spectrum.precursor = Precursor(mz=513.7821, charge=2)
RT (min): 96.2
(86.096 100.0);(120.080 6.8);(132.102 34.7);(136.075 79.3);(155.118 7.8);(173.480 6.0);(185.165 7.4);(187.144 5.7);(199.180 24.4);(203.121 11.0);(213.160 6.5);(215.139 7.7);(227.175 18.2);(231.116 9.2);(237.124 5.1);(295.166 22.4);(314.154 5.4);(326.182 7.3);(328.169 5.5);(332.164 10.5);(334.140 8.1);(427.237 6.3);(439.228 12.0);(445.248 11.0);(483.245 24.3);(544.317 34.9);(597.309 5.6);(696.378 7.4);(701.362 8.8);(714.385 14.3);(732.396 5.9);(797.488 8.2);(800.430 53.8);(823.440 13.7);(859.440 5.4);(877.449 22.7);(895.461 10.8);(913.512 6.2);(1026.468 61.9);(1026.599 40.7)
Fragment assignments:
86.10  immonium L/I
132.10  y1
136.08  immonium Y
185.17  int(LV-CO)
187.14  int(TL-CO)
203.12  a2
213.16  int(LV)
215.14  int(TL)
231.12  b2
295.17  y2
314.15  b3-H2O
332.16  b3
427.24  b4-H2O
445.25  b4
483.25  y4
544.32  b5
714.39  b7-H2O
732.40  b7
877.45  b8-H2O
895.46  b8
ID: VMTLVSTYL
Estimated confidence: almost certain, 99%
Error: +2.8 ppm; Backbone bonds with an ion: 6 of 8; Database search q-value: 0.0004; Protein: Translocon-associated protein subunit gamma (SSR3, Q9UNL2); Location: 64-72; Residues the ladder does not order: V1-M2, S6-T7
Probably mixed in: IIVDIFHGL (2+), giving b2 227.18, y3 326.18, y6 701.36, y7 800.43, y8 913.51

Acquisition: The analysed material came from Homo sapiens. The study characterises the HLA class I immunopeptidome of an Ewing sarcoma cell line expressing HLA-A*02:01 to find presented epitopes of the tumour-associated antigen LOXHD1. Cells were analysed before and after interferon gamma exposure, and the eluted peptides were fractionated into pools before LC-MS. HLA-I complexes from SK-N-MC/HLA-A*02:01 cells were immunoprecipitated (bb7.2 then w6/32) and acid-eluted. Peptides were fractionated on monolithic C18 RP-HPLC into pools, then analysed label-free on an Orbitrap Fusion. Sample conditions: run type: fraction series; strain: SK-N-MC expressing HLA-A*02:01; material: cells; health: Ewing sarcoma; treatment: untreated; extract: HLA class I peptides (bb7.2 immunoprecipitation); fraction: 2. Data were acquired on peptides that had not been treated with a protease. Spectra were acquired on Orbitrap Fusion.